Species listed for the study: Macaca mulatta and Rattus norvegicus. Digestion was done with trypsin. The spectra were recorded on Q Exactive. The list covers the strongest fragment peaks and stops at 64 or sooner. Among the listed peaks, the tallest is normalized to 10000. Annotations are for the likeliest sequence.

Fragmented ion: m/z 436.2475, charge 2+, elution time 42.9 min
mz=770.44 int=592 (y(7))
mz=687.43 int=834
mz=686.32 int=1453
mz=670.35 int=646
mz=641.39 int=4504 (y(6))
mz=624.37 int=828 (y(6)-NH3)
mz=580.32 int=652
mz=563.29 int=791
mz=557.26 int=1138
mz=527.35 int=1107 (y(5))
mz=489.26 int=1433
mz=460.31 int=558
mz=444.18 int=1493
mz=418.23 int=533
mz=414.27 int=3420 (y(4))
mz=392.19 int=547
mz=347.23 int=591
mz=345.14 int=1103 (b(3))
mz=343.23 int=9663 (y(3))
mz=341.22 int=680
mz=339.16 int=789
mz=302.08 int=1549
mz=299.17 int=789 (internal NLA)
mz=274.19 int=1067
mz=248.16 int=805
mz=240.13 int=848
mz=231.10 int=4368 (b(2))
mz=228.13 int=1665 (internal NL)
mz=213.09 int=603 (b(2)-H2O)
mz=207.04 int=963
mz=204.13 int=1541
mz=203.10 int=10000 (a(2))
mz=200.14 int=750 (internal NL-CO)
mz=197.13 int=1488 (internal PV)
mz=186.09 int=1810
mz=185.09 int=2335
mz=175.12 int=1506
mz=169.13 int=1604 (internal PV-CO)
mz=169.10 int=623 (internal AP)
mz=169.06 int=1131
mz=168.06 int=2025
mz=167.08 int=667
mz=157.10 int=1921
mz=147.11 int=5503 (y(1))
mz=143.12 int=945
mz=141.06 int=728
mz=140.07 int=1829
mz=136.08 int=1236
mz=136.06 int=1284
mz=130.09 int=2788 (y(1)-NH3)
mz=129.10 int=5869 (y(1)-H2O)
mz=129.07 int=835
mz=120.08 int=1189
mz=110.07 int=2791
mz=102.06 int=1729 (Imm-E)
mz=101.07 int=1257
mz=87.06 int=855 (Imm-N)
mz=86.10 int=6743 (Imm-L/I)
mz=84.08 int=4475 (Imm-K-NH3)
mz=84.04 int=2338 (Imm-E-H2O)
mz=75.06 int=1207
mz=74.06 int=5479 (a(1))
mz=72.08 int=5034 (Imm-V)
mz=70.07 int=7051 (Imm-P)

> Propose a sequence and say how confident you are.
TENLAPVK (confidence 99%)

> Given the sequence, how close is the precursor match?
Calculated m/z 436.2478 implies an error of -0.7 ppm.

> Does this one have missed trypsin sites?
No missed cleavages.

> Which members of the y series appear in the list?
y1, y3, y4, y5, y6 and y7.